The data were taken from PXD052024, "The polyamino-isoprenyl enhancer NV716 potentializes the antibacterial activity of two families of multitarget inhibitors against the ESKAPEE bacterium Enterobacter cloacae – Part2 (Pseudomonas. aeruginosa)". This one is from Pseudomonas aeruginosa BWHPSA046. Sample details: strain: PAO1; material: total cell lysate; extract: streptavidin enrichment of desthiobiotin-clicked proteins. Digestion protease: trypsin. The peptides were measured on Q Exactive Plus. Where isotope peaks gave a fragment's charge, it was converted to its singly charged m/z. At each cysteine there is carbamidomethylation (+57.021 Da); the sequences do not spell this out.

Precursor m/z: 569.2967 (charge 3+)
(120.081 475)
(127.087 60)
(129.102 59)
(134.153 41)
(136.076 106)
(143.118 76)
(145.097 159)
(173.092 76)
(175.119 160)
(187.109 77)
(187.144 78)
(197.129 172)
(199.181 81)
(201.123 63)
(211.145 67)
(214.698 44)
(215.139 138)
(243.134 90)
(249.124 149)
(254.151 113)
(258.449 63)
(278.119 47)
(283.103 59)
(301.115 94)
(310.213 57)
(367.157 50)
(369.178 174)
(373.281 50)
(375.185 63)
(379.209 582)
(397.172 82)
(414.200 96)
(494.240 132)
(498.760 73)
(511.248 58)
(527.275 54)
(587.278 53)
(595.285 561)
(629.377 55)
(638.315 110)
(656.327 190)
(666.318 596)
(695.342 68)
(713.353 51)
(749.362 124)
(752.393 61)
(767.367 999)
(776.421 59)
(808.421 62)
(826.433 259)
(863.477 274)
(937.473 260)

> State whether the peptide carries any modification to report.
Nope.

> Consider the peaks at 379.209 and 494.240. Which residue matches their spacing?
The residue matching the gap of 115.031 is aspartate (D), residue mass 115.027.

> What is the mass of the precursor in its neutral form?
By the relation M = (m/z − 1.00728) × 3, M is 1704.868 Da.

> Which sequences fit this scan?
QGDIIELGITATDFGR
Estimated confidence: firm

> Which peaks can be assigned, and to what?
120.08 (imm(F)), 145.10 (internal TA-CO), 173.09 (internal TA), 175.12 (y1), 187.14 (internal IT-CO), 197.13 (internal IT-H2O), 215.14 (internal IT), 243.13 (internal IE), 283.10 (b3-H2O), 301.12 (b3), 375.19 (y7-H2O++), 379.21 (y3), 397.17 (b4-NH3), 414.20 (b4), 494.24 (y4), 595.29 (y5), 638.32 (b6-H2O), 656.33 (b6), 666.32 (y6), 749.36 (y7-H2O), 752.39 (b7-NH3), 767.37 (y7), 808.42 (b8-H2O), 826.43 (b8), 937.47 (y9)

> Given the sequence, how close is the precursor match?
The deviation from the calculated m/z of 569.2967 is 0.0 ppm.